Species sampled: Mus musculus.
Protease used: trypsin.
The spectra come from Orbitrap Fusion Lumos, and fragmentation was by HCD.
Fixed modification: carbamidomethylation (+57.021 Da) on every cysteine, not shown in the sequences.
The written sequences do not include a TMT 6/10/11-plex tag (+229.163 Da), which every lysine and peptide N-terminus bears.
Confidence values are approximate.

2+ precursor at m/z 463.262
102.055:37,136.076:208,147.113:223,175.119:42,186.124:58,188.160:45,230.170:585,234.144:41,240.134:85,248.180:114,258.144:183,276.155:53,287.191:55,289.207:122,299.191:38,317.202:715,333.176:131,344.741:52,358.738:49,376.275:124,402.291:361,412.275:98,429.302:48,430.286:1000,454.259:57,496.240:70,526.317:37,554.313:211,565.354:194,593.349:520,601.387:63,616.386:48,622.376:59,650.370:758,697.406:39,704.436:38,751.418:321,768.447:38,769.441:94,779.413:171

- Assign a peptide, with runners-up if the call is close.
  SLYGLGS
Est. probability: 0.90
Other possibilities: nothing close

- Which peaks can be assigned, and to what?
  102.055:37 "unknown",136.076:208 "imm Y",147.113:223 "unknown",175.119:42 "unknown",186.124:58 "unknown",188.160:45 "unknown",230.170:585 "cleaved tag",234.144:41 "unknown",240.134:85 "unknown",248.180:114 "unknown",258.144:183 "y3-H2O+",276.155:53 "y3+",287.191:55 "unknown",289.207:122 "a1+",299.191:38 "unknown",317.202:715 "b1+",333.176:131 "y4+",344.741:52 "unknown",358.738:49 "unknown",376.275:124 "unknown",402.291:361 "a2+",412.275:98 "b2-H2O+",429.302:48 "unknown",430.286:1000 "b2+",454.259:57 "parent-H2O++",496.240:70 "y5+",526.317:37 "unknown",554.313:211 "unknown",565.354:194 "a3+",593.349:520 "b3+",601.387:63 "unknown",616.386:48 "unknown",622.376:59 "a4+",650.370:758 "b4+",697.406:39 "unknown",704.436:38 "unknown",751.418:321 "unknown",768.447:38 "unknown",769.441:94 "unknown",779.413:171 "unknown"

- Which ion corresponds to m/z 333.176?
  The peak at m/z 333.176 is the ion y4+, which here means the last 4 residues (GLGS), charge 1+.

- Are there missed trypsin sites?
  None.

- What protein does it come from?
  Keratin, type II cytoskeletal 7 (Krt7, Q9DCV7), residues 32 to 38.